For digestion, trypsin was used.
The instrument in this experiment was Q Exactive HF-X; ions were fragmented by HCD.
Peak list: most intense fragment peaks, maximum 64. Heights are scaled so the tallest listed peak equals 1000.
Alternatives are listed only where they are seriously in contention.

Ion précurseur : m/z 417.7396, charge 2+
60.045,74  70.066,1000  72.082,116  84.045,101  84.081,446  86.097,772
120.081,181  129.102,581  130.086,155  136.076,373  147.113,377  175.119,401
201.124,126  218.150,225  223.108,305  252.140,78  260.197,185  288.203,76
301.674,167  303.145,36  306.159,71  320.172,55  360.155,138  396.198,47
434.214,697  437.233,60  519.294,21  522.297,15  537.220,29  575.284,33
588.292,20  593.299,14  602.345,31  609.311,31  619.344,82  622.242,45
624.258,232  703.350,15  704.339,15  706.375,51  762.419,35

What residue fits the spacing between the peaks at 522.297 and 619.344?
Here the gap is 97.047, a match for proline (P) with its residue mass of 97.053.

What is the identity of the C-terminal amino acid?
K (lysine).

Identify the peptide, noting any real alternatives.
{"KSPFDIK": 0.98}

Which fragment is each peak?
60.05 immonium S
70.07 immonium P
84.08 immonium K-NH3
86.10 immonium L/I
120.08 immonium F
129.10 y1-H2O
130.09 y1-NH3
147.11 y1
260.20 y2
360.16 int. PFD
522.30 y4
575.28 b5
619.34 y5
706.38 y6

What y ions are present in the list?
y1, y2, y4, y5 and y6.

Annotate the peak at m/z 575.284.
The peak at m/z 575.284 comes from b5, that is, the first 5 residues (KSPFD), charge 1+.

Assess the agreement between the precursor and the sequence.
A theoretical m/z of 417.7396 puts the error at -0.1 ppm.